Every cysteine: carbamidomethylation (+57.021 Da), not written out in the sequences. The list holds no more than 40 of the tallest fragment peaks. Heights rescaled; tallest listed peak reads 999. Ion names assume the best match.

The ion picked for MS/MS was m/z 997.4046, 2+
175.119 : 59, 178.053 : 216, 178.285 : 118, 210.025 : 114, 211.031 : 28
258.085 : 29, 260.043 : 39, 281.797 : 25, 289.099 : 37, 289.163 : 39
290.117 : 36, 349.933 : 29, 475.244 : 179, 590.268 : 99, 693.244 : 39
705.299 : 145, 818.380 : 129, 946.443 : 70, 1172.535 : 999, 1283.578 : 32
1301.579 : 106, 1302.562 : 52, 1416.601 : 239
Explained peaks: 175.119 [y1]; 289.163 [y2]; 475.244 [y3]; 590.268 [y4]; 705.299 [y5]; 818.380 [y6]; 946.443 [y7]; 1172.535 [y9]; 1301.579 [y10]; 1416.601 [y11]; 290.117 [b3]; 1283.578 [y10-H2O]; 289.099 [int(CQ)]
Suggested sequence: MGTCQDEPEQLDDWNR
Probability: 99%
Modifications: only the fixed ones | Monoisotopic mass: 1992.7942 Da | Error: +0.2 ppm | Backbone bonds with an ion: 11 of 15 | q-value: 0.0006 | Source protein: Nuclear mitotic apparatus protein 1 (Numa1, E9Q7G0) | Observed mass: 1992.795 Da | Peptide ends: one end was not made by the enzyme | Residues the ladder does not order: M1-T3, C4-Q5, P8-E9

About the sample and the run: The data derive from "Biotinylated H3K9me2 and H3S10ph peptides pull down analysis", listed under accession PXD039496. The sample is from Mus musculus. Mouse spermatogonial stem cells were differentiated in vitro for 48 h by co-culture with testicular somatic cells, and lysates were used for pull-down with biotinylated histone H3 peptides. Unmodified H3, H3K9me2 and H3S10ph peptide baits (three replicates each) were compared to identify modification-specific binding proteins. Biotinylated peptides bound to streptavidin magnetic beads, incubated with RIPA cell lysate, washed, on-bead trypsin digestion. Experimental condition: strain: EGFP-SSC cell line; material: spermatogonial stem cell lysate; treatment: H3K9me2 peptide bait; time: 48 h differentiation co-culture; extract: biotin-streptavidin peptide pull-down, on-bead digest. Digestion: trypsin. MS instrument: Orbitrap Fusion Lumos. Fragment m/z values are singly charged equivalents where a charge could be assigned, and as recorded otherwise.